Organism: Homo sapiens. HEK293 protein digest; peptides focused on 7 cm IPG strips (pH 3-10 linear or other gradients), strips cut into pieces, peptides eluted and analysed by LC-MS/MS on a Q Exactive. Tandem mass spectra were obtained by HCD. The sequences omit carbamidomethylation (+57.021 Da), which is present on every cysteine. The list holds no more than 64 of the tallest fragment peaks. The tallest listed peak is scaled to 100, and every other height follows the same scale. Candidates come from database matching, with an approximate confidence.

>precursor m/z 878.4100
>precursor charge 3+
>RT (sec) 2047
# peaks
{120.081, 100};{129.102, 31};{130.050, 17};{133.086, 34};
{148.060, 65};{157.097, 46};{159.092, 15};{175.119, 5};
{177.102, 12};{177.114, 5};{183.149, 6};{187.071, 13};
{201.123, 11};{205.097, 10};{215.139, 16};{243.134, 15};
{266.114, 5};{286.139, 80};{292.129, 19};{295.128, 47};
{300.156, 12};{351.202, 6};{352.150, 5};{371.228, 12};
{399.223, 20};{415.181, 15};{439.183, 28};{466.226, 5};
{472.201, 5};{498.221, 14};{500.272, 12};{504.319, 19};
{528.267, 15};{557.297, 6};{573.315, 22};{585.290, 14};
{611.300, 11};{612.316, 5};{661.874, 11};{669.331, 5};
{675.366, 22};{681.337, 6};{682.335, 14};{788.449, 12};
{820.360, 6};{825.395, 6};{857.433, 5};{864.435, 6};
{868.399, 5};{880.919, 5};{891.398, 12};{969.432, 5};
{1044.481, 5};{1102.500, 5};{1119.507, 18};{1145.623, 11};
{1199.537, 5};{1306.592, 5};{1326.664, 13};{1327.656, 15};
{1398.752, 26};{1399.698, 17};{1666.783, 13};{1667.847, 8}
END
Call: GVEIEGPLSTETN(+0.98)WDIAHMISGFE (confidence 0.55) or GVEIEGPLSTETNWDIAHMISGFE at M+1 (confidence 0.45)
Either deamidation, or the instrument picked a heavier isotope.
Peak labels for the first candidate: 148.060 -> y1; 295.128 -> y2; 352.150 -> y3; 439.183 -> y4; 820.360 -> y7; 891.398 -> y8; 1119.507 -> y10; 157.097 -> b2; 286.139 -> b3; 399.223 -> b4; 528.267 -> b5; 585.290 -> b6; 682.335 -> b7; 130.050 -> y1-H2O; 1044.481 -> y19-H2O++; 864.435 -> b9-H2O; 129.102 -> a2; 371.228 -> a4; 500.272 -> a5; 177.102 -> internal GF-CO; 187.071 -> internal EG; 201.123 -> internal LS; 205.097 -> internal GF; 215.139 -> internal EI-CO; 243.134 -> internal EI; 292.129 -> internal SGF; 300.156 -> internal IEG; 120.081 -> imm F; 159.092 -> imm W